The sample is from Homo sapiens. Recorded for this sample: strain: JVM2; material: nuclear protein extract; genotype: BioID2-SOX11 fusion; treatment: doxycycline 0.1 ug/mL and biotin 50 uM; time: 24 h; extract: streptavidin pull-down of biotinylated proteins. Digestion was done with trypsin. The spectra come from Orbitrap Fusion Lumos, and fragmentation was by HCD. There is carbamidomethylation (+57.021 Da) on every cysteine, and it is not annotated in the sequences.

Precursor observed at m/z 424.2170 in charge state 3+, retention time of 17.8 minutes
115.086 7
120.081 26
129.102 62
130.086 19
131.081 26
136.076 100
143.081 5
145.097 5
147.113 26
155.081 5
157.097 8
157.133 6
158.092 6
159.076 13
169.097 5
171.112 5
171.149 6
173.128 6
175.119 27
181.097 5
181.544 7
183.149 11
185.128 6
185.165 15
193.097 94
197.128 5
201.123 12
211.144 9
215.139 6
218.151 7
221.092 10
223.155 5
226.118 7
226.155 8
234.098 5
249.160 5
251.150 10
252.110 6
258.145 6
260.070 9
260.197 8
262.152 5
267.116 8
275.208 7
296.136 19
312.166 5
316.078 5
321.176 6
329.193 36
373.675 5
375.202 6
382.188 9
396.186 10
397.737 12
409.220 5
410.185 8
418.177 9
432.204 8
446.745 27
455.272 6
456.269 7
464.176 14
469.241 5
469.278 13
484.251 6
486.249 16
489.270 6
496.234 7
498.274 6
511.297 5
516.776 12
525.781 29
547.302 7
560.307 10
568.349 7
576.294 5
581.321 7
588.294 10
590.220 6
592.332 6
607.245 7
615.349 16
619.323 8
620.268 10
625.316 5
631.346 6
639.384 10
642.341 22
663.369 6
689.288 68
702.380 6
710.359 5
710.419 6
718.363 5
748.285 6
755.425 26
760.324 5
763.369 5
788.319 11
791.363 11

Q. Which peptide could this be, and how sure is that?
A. GYGTHLMNHLK
How sure: 0.99
Lower-ranked matches: none

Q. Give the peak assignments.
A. 147.113 y1; 260.197 y2; 511.297 y4; 642.341 y5; 755.425 y6; 446.745 y7++; 525.781 y9++; 221.092 b2; 129.102 y1-H2O; 130.086 y1-NH3; 625.316 y5-NH3; 516.776 y9-H2O++; 193.097 a2; 296.136 internal GTH; 382.188 internal HLM; 409.220 internal GTHL; 496.234 internal HLMN; 136.076 Imm-Y

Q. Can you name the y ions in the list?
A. y1, y2, y4, y5, y6, y7 and y9.

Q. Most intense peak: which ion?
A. Ion: Imm-Y. m/z: 136.076. Corresponds to the immonium ion of tyrosine.

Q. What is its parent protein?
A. Histone acetyltransferase KAT2A (KAT2A, Q92830), residues 589 to 599 (shared; other genes: 1).

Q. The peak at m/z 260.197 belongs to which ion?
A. m/z 260.197 is due to y2, that is, the last 2 residues (LK), charge 1+.